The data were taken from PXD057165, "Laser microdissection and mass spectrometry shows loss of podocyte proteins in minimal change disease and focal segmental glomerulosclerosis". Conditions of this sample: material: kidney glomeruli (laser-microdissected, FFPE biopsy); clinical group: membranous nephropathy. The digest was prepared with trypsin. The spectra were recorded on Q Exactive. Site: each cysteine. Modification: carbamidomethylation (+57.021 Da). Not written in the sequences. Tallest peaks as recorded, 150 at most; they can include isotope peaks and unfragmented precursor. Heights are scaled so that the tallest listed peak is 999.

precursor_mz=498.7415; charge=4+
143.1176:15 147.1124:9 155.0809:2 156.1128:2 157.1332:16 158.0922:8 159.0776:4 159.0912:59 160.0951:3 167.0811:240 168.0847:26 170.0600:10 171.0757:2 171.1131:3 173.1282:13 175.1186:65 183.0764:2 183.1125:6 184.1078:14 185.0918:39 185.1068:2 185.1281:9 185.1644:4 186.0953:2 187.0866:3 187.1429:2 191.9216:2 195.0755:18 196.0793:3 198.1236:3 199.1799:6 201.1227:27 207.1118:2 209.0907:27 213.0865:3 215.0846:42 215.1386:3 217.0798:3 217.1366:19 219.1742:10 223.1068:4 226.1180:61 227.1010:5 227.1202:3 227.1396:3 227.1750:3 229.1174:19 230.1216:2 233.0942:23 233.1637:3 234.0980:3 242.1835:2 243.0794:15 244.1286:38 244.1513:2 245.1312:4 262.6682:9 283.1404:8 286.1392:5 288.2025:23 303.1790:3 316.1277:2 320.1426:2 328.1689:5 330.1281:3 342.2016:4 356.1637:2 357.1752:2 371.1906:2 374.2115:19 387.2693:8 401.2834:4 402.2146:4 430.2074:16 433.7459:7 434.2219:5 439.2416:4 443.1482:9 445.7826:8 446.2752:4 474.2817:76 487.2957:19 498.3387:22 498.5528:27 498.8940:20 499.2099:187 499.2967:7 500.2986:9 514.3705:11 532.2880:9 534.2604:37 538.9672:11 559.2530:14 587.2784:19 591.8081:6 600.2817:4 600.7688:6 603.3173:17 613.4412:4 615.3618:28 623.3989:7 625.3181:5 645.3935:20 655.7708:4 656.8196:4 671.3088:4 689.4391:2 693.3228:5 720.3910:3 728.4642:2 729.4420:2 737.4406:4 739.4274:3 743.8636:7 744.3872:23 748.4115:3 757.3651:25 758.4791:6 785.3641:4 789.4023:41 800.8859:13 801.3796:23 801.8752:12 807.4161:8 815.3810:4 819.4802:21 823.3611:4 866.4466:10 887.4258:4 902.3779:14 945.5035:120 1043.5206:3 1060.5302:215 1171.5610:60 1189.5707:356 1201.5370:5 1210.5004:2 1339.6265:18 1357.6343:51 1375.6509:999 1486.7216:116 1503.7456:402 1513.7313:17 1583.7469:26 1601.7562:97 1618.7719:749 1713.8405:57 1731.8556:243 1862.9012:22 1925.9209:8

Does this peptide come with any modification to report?
Nope.

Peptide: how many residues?
Peptide length = 14 residues.

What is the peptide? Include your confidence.
EMIDKWEDRWEWLR - 99%

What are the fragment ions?
158.0922: y1-NH3
159.0912: imm. W
160.0951: imm. W isotope
175.1186: y1
201.1227: internal ID-CO
217.1366: internal MI-CO
229.1174: internal ID
230.1216: internal ID isotope
233.0942: a2
234.0980: a2 isotope
243.0794: b2-H2O
244.1286: internal DK
245.1312: internal MI
288.2025: y2
316.1277: internal WE
356.1637: b3-H2O
430.2074: internal DKW
474.2817: y3
559.2530: internal DKWE
603.3173: y4
743.8636: y10-NH3++
785.3641: b6-H2O
789.4023: y5
800.8859: y11-H2O++
801.3796: y11-NH3++
801.8752: y11-NH3++ isotope
945.5035: y6
1060.5302: y7
1171.5610: y8-H2O
1189.5707: y8
1357.6343: y9-H2O
1375.6509: y9
1486.7216: y10-NH3
1503.7456: y10
1601.7562: y11-NH3
1618.7719: y11
1713.8405: y12-H2O
1731.8556: y12
1862.9012: y13

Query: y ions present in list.
y1, y2, y3, y4, y5, y6, y7, y8, y9, y10, y11, y12 and y13.

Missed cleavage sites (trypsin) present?
Yes; the enzyme missed 2, after K5 and R9.

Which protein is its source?
Spectrin beta chain, non-erythrocytic 1 (SPTBN1, Q01082), residues 2001 to 2014.

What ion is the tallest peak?
The ion observed at m/z 1375.6509 is y9. It represents the last 9 residues (WEDRWEWLR), charge 1+.